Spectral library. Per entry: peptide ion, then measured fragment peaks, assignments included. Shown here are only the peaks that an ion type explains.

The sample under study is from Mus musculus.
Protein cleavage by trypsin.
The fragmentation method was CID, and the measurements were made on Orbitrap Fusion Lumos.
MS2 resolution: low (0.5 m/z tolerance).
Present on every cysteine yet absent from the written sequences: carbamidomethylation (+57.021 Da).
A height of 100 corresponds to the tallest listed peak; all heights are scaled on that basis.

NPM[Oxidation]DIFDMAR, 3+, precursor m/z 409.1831
246.19	62	y2
359.24	27	b3 or y3-H2O
376.61	31	y6²⁺
377.27	21	y3
425.35	11	b7²⁺ or y7-H2O²⁺
434.29	23	y7²⁺
474.25	100	b4
Probability: 98%